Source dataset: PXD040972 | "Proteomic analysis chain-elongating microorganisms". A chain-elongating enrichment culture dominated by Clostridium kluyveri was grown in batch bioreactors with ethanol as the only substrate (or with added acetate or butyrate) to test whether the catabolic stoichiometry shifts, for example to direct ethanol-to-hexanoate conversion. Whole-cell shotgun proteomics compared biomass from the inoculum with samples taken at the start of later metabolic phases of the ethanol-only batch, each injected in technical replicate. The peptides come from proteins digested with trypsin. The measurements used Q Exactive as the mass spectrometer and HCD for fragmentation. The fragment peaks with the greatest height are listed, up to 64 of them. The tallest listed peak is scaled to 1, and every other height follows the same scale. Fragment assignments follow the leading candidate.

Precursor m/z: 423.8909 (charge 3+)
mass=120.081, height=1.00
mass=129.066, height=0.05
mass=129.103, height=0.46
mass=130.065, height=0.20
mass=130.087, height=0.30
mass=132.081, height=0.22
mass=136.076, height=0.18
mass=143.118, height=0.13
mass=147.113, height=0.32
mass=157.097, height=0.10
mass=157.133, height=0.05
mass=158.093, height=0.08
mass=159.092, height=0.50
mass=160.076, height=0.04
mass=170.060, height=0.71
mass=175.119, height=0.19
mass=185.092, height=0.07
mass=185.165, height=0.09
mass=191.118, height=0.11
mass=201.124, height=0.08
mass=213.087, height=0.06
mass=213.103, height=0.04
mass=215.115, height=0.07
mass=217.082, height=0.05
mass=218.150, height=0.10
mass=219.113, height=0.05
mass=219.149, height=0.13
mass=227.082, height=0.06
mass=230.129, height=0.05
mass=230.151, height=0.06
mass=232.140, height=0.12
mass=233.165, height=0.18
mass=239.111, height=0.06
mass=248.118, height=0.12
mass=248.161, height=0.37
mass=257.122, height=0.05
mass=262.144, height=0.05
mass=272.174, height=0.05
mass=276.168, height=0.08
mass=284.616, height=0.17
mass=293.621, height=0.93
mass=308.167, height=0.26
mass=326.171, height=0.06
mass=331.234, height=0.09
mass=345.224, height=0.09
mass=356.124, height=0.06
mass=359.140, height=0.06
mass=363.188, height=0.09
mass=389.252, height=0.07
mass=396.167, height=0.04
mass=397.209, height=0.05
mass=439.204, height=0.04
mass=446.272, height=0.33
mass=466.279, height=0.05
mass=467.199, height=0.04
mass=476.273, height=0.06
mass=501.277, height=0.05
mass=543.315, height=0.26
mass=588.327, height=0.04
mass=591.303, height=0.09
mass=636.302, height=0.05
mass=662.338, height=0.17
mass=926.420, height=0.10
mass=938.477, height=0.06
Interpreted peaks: 147.113 y1 +K, 218.150 y2 +A, 331.234 y3 +L, 543.315 y5 +PD, 938.477 y9, 129.103 y1-H2O, 130.087 y1-NH3, 201.124 y2-NH3, 233.165 a2, 326.171 int PDL, 397.209 int PDLA, 120.081 imm. F
Shortlist:
1. IFAGNSHPDLAK - 90%
Modifications: none; Theoretical neutral mass: 1268.6513 Da; Explained intensity: 30%; Cleavages seen: 5 of 11; Precursor neutral mass: 1268.651 Da; Residues the ladder does not order: I1-A3, G4-H7, P8-D9